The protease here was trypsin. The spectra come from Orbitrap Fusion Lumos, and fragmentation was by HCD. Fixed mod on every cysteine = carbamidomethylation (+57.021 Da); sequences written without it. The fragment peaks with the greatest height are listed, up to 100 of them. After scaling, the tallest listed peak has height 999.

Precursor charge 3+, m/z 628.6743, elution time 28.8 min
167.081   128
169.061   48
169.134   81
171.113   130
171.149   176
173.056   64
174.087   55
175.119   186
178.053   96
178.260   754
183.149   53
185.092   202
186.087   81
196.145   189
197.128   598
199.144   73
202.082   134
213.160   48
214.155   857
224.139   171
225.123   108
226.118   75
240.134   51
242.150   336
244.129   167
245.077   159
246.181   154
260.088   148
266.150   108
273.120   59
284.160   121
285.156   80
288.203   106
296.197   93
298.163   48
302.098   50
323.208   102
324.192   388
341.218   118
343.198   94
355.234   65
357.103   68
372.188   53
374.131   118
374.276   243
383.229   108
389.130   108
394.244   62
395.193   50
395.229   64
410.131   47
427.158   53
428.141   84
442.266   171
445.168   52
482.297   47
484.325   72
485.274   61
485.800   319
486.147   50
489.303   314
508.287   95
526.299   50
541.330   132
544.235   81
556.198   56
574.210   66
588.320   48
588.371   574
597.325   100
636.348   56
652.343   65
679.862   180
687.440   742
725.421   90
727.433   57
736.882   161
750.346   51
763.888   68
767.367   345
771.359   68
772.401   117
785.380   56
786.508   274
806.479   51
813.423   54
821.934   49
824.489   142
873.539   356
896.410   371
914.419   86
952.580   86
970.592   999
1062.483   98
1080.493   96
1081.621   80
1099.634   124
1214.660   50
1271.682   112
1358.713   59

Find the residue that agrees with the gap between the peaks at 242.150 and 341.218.
gap=99.068; residue=valine (V); residue mass=99.068

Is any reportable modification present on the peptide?
Negative.

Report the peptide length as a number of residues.
Number of residues: 18.

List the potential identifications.
QIVANSGDEPSVVVDKVK 0.99

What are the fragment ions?
167.081: PS-18 internal | 171.113: VA internal | 171.149: VV-28 internal | 173.056: GD internal | 174.087: NS-28 internal | 185.092: PS internal | 186.087: AN internal | 199.144: VV internal | 202.082: NS internal | 213.160: IV internal | 214.155: a2 | 224.139: b2-18 | 225.123: b2-17 | 242.150: b2 | 244.129: DK internal | 245.077: DE internal | 246.181: y2 | 260.088: SGD internal | 266.150: PSV-18 internal | 273.120: ANS internal | 284.160: PSV internal | 285.156: VAN internal | 302.098: GDE internal | 323.208: b3-18 | 324.192: b3-17 | 341.218: b3 | 343.198: VDK internal | 372.188: VANS internal | 374.131: NSGD internal | 374.276: y3 | 383.229: PSVV internal | 389.130: SGDE internal | 394.244: b4-18 | 395.229: b4-17 | 442.266: VVDK internal | 482.297: PSVVV internal | 485.800: y9^2+ | 489.303: y4 | 508.287: b5-18 | 526.299: b5 | 588.371: y5 | 597.325: PSVVVD internal | 636.348: y12^2+ | 652.343: b7-18 | 679.862: y13^2+ | 687.440: y6 | 736.882: y14^2+ | 763.888: y15-17^2+ | 767.367: b8-18 | 772.401: y15^2+ | 785.380: b8 | 786.508: y7 | 813.423: y16-17^2+ | 821.934: y16^2+ | 873.539: y8 | 896.410: b9-18 | 914.419: b9 | 952.580: y9-18 | 970.592: y9 | 1080.493: b11-18 | 1081.621: y10-18 | 1099.634: y10 | 1214.660: y11 | 1271.682: y12 | 1358.713: y13

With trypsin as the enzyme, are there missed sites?
Yes; the enzyme missed 1, after K16.

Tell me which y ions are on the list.
y2, y3, y4, y5, y6, y7, y8, y9, y10, y11, y12, y13, y14, y15 and y16.

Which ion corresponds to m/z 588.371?
Ion: y5. m/z: 588.371. Corresponds to the last 5 residues (VDKVK), charge 1+.